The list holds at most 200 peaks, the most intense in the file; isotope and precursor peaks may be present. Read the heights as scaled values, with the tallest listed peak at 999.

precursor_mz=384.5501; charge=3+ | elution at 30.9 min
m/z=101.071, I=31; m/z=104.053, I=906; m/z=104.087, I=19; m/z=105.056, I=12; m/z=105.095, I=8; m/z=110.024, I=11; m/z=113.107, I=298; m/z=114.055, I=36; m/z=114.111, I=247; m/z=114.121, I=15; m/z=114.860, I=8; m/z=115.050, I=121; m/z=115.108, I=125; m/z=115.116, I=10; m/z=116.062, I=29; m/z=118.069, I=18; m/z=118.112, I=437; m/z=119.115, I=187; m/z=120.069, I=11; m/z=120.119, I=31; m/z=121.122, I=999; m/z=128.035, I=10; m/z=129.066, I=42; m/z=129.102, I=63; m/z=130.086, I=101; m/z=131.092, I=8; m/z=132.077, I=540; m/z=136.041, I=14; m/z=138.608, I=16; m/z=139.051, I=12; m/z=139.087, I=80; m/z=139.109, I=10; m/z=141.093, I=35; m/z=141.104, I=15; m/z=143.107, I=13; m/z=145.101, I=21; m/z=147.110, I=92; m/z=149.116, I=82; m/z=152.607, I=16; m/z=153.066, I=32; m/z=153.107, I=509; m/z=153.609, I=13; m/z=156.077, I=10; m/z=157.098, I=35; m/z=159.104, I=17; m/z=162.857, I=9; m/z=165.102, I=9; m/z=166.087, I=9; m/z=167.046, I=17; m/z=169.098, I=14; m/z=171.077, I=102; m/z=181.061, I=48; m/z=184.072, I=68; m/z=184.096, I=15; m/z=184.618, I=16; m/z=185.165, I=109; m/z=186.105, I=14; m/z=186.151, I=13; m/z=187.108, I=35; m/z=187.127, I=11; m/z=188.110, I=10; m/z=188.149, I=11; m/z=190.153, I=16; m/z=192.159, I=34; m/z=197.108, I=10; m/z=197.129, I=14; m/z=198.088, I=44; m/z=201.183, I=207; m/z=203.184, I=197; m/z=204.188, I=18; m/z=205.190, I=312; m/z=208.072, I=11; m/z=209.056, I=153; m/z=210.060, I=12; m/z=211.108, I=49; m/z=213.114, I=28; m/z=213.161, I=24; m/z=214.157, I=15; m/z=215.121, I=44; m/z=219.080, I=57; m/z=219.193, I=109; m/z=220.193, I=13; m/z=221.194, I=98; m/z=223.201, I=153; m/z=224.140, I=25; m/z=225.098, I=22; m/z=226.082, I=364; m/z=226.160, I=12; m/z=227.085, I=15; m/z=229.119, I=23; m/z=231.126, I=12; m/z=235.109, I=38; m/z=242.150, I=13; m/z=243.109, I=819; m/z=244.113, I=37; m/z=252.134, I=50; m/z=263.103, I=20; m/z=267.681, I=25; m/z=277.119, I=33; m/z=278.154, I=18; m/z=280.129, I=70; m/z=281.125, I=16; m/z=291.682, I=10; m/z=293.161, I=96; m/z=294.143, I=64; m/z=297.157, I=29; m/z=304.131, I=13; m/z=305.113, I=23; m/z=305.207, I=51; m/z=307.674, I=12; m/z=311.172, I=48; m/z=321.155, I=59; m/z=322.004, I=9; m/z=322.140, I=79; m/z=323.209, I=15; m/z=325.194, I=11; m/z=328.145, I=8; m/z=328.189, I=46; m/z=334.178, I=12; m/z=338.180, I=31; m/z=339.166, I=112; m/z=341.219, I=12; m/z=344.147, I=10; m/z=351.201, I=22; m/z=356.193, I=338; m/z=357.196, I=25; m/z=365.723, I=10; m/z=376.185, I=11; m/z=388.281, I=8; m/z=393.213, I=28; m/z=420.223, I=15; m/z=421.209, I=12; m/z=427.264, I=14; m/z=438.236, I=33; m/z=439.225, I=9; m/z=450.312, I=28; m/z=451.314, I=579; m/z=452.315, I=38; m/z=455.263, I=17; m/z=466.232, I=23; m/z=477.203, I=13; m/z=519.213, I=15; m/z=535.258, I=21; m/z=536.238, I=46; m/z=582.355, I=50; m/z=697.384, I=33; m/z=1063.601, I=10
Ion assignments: 101.071 Q immonium, 104.053 M immonium, 105.056 M immonium isotope, 113.107 reporter, 114.111 reporter, 114.121 reporter, 115.108 reporter, 115.116 reporter, 118.112 reporter, 119.115 reporter, 120.119 reporter, 121.122 reporter, 185.165 LV-CO internal, 213.161 LV internal, 225.098 b2-H2O, 226.082 b2-NH3, 226.160 y1++, 227.085 b2-NH3 isotope, 242.150 QL internal, 243.109 b2, 244.113 b2 isotope, 291.682 y2++, 338.180 b3-H2O, 339.166 b3-NH3, 341.219 QLV internal, 356.193 b3, 357.196 b3 isotope, 427.264 a4, 438.236 b4-NH3, 451.314 y1, 452.315 y1 isotope, 455.263 b4, 582.355 y2, 697.384 y3
ID: NQLVDMK(itraq8)
Posterior probability: 90%
Chemical formula: C42[13C]7H86N13[15N]O15S; Monoisotopic mass: 1150.6323 Da; Cleavages seen: 5 of 6; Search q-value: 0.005; Measured neutral mass: 1150.628 Da; Residues whose order the peaks leave open: N1-Q2

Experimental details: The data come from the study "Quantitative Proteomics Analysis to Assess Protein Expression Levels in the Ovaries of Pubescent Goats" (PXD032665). The sample comes from Capra hircus. Digestion was done with trypsin. Source instrument: Q Exactive HF.